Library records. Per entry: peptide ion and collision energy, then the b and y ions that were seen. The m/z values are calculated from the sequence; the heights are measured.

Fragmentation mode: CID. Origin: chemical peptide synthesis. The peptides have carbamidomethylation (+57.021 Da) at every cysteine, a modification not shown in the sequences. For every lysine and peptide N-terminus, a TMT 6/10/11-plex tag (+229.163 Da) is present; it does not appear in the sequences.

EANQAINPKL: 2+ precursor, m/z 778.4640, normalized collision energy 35
712.917|1.00 (b9^2)
586.413|0.79 (y3)
700.456|0.69 (y4)
970.516|0.63 (b7)
856.473|0.46 (b6)
743.389|0.41 (b5)
672.351|0.29 (b4)
884.577|0.28 (y6)
813.540|0.22 (y5)
359.213|0.17 (b1)
1197.715|0.17 (y9)
430.250|0.15 (b2)
544.293|0.15 (b3)
599.361|0.14 (y9^2)
1126.678|0.14 (y8)
1012.635|0.09 (y7)
489.360|0.08 (y2)
1067.568|0.05 (b8)
563.843|0.02 (y8^2)
407.273|0.01 (y5^2)

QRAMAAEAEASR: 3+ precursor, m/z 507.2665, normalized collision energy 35
594.306|1.00 (b9^2)
629.824|0.39 (b10^2)
494.266|0.36 (b7^2)
533.268|0.28 (y5)
333.188|0.24 (y3)
673.340|0.24 (b11^2)
529.784|0.22 (b8^2)
662.310|0.15 (y6)
733.348|0.13 (y7)
429.745|0.11 (b6^2)
462.231|0.10 (y4)
257.669|0.09 (b2^2)
175.119|0.08 (y1)
394.226|0.08 (b5^2)
804.385|0.08 (y8)
358.229|0.06 (b1)
581.785|0.04 (y11^2)
262.151|0.03 (y2)
293.187|0.03 (b3^2)
585.367|0.03 (b3)
935.425|0.03 (y9)
1006.462|0.03 (y10)
468.216|0.02 (y9^2)
716.407|0.02 (b4)
787.445|0.02 (b5)
858.482|0.02 (b6)
987.524|0.02 (b7)
402.696|0.01 (y8^2)
1058.561|0.01 (b8)

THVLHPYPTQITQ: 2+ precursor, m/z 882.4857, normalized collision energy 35
817.488|1.00 (b5)
1077.604|0.74 (b7)
758.927|0.73 (b11^2)
702.385|0.51 (b10^2)
680.429|0.48 (b4)
947.483|0.47 (y8)
687.367|0.34 (y6)
809.451|0.29 (b12^2)
539.306|0.19 (b7^2)
567.345|0.18 (b3)
1084.542|0.12 (y9)
850.430|0.08 (y7)
468.277|0.07 (b2)
587.832|0.05 (b8^2)
1197.626|0.05 (y10)
638.356|0.04 (b9^2)
914.541|0.03 (b6)
1403.763|0.03 (b10)
1433.754|0.03 (y12)
1516.847|0.03 (b11)
331.218|0.02 (b1)
489.267|0.02 (y4)
542.775|0.02 (y9^2)
1296.695|0.02 (y11)
1275.705|0.01 (b9)